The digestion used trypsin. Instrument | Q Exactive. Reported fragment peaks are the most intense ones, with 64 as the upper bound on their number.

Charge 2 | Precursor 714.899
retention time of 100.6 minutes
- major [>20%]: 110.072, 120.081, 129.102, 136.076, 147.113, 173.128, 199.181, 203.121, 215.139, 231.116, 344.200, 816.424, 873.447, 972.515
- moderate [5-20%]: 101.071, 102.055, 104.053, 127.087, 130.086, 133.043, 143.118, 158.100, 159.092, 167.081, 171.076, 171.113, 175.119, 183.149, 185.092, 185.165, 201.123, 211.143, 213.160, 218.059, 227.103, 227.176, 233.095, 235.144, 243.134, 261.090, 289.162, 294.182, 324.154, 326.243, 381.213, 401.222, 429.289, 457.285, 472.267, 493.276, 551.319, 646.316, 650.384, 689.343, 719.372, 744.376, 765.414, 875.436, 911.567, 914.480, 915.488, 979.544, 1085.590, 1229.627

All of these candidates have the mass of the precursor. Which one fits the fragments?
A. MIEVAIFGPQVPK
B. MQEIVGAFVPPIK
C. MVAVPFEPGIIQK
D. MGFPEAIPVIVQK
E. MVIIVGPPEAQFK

E. Compare the matched b and y ions: 1 for A, 1 for B, 3 for C, 1 for D and 11 for E.

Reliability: 99%
What each peak is: b2 (231.116), y7 (816.424), y8 (873.447), b3 (344.200), a2 (203.121), immonium F (120.081), y9 (972.515), y1-H2O (129.102), y1 (147.113), int. II-CO (199.181), int. II (227.176), immonium M (104.053), int. VI-CO (185.165), b4 (457.285), immonium E (102.055), y10 (1085.590), y6 (719.372), int. VI (213.160), y2 (294.182), int. VII (326.243), a4 (429.289), y1-NH3 (130.086), y4 (493.276), immonium Q (101.071), int. PPE (324.154), int. PE (227.103)